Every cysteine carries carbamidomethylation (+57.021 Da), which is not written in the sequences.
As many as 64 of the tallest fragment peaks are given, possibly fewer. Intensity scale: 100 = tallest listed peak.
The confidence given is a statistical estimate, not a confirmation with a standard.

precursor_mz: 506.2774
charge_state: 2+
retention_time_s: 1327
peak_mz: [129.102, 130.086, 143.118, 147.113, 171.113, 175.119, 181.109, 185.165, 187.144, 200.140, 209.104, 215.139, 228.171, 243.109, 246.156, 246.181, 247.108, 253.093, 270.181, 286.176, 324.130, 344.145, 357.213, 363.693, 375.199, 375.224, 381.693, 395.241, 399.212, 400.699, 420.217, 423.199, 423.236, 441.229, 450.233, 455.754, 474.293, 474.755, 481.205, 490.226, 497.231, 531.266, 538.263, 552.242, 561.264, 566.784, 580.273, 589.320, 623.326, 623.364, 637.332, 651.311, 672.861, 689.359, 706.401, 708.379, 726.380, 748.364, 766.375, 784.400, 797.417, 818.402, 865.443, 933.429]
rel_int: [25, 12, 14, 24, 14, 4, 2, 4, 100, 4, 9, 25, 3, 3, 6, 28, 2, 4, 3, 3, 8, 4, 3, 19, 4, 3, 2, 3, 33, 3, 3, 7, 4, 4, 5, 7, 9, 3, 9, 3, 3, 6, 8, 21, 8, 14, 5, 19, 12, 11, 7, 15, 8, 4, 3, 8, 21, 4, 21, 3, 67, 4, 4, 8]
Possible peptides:
- TIAHDVEVK (secure, 99%)
Mods: none
Calculated monoisotopic mass: 1010.5397 Da
Error: +0.6 ppm
Neutral mass: 1010.540 Da
Cleavage: one end was not made by the enzyme
Peak assignments: 187.144 [a2]; 797.417 [y7]; 399.212 [y7 2+]; 246.181 [y2]; 215.139 [b2]; 129.102 [y1-H2O]; 147.113 [y1]; 766.375 [b7]; 726.380 [y6]; 363.693 [y6 2+]; 589.320 [y5]; 130.086 [y1-NH3]; 481.205 [internal HDVE]; 474.293 [y4]; 209.104 [internal AH]; 324.130 [internal AHD]; 538.263 [b5]; 423.199 [internal AHDV]; 637.332 [b6]; 455.754 [y8 2+]; 748.364 [b7-H2O]; 253.093 [internal HD]; 423.236 [b4]; 865.443 [b8]; 344.145 [internal DVE]; 375.224 [y3]; 286.176 [b3]; 395.241 [a4]; 228.171 [y2-H2O]; 357.213 [y3-H2O]; 181.109 [internal AH-CO]

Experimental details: Species listed for the study: Sulfurospirillum multivorans and Sulfurospirillum cavolei NBRC 109482. The sample: material: cells; extract: crude extract, short SDS gel cleanup. The proteins were cleaved with trypsin. Acquired on Orbitrap Fusion with HCD.